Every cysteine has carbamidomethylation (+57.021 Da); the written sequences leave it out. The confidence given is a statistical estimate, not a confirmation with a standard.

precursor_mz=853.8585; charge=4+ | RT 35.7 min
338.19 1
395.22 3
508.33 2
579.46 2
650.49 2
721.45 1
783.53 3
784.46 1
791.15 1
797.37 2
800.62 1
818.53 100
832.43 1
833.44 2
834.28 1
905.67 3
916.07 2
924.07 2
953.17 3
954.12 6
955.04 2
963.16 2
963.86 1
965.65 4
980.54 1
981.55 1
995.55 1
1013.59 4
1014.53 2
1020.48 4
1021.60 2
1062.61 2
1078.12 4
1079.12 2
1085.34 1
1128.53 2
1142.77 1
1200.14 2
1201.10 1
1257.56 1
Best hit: EPPLADNLYDEDDDDEGEEEEEAAAAAIGYR at M+1 (confidence 90%)
PTMs: none; Elemental formula: C142H207N35O63; Backbone bonds with an ion: 7 of 30; Stretches of unproven order: E1-Y9, D10-E11, D15-E16, G17-I28, G29-R31
Peak labels: 954.12 [y(18)-H2O++], 1020.48 [y(19)++], 1013.59 [b(9)], 1078.12 [y(20)++], 783.53 [y(15)++], 395.22 [y(3)], 905.67 [y(17)++], 1200.14 [y(22)++], 963.16 [y(18)++], 833.44 [b(8)-NH3], 1014.53 [b(9) M+1], 834.28 [b(8)-NH3 M+1]

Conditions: Recorded for this sample: method: intact protein mass, micrOTOF II ESI-TOF. The proteins underwent trypsin digestion. Acquired with CID fragmentation. Low-resolution MS/MS; allow 0.5 m/z on fragment masses.